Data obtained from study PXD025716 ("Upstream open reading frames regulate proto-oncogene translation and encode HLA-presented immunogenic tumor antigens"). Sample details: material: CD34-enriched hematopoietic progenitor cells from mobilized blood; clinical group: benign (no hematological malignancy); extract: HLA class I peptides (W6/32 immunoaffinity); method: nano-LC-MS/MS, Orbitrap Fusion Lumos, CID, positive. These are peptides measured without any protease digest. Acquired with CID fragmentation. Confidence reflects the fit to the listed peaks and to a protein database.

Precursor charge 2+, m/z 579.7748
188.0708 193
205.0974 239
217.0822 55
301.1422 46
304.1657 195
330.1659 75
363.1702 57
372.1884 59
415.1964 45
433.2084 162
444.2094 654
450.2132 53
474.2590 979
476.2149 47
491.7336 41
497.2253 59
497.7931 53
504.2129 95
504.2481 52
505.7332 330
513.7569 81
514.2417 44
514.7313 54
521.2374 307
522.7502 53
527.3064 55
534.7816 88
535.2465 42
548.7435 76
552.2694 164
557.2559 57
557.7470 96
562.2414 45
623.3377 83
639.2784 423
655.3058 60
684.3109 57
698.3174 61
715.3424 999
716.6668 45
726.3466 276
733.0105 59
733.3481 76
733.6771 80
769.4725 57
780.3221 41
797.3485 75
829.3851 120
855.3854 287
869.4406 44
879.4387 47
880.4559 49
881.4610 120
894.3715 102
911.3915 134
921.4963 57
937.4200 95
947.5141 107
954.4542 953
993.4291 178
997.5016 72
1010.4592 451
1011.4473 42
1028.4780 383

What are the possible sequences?
SELNPNAEVW (99%)

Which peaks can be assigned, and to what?
715.3424 (y(6)), 954.4542 (b(9)), 444.2094 (b(4)), 855.3854 (b(8)), 726.3466 (b(7)), 205.0974 (y(1)), 304.1657 (y(2)), 433.2084 (y(3)), 829.3851 (y(7)), 937.4200 (b(9)-NH3), 330.1659 (b(3)), 698.3174 (y(6)-NH3), 655.3058 (b(6)), 217.0822 (b(2)), 504.2481 (y(4)), 415.1964 (y(3)-H2O)
Looks chimeric with: VFDNYSANVM (2+), giving 363.1702 (y(3)), 476.2149 (b(4)), 521.2374 (y(5)), 639.2784 (b(5)), 797.3485 (b(7)), 911.3915 (b(8)), 1010.4592 (b(9))